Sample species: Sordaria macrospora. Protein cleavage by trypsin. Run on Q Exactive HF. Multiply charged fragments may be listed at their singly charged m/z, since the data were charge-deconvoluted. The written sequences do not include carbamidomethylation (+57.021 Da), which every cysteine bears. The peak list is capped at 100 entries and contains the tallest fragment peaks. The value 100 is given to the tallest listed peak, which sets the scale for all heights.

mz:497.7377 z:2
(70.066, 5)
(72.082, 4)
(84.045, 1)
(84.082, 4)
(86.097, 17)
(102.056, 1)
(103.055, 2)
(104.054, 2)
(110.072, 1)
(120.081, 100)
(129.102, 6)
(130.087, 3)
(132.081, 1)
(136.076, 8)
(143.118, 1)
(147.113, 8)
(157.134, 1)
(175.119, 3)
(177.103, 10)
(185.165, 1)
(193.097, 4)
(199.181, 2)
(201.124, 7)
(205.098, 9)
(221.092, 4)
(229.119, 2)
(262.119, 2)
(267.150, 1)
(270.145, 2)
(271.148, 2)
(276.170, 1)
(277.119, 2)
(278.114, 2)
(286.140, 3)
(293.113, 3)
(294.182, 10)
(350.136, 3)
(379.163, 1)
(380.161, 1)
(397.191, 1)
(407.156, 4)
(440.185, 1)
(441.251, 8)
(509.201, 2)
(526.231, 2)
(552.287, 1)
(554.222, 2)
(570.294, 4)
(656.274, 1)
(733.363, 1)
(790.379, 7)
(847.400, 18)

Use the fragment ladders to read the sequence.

The precursor at m/z 497.7377, charge 2+, has a neutral mass of 993.461 Da.

y ions in order from the C-terminus, measured from water plus a proton (19.018):
y1 147.113: +128.095 = K
y2 294.182: +147.069 = F
y3 441.251: +147.069 = F
y4 570.294: +129.043 = E
y5 733.363: +163.069 = Y
y6 790.379: +57.016 = G
y7 847.400: +57.021 = G
Subtract the last y ion from the whole peptide (MH+): 147.07 = F

b ions: N-terminus first, starting mass one proton (1.007):
b2 205.098: +204.091 = possibly F + G (order not shown)
b3 262.119: +57.021 = G
b5 554.222: +292.103 = possibly E + Y (order not shown)
The last b ion falls 422.24 short of MH+ minus water, which corresponds to a gap of unknown composition

The match is the peptide FGGYEFFK. Its calculated mass is 993.460 Da.

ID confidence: 0.99
Peak assignments: 147.113 (y1), 294.182 (y2), 441.251 (y3), 570.294 (y4), 733.363 (y5), 790.379 (y6), 847.400 (y7), 205.098 (b2), 262.119 (b3), 554.222 (b5), 129.102 (y1-H2O), 130.087 (y1-NH3), 276.170 (y2-H2O), 552.287 (y4-H2O), 177.103 (a2), 526.231 (a5), 193.097 (int GY-CO), 221.092 (int GY), 277.119 (int EF), 278.114 (int GGY), 293.113 (int YE), 350.136 (int GYE), 407.156 (int GGYE), 440.185 (int YEF), 84.045 (Imm-E-H2O), 84.082 (Imm-K-NH3), 102.056 (Imm-E), 120.081 (Imm-F), 136.076 (Imm-Y)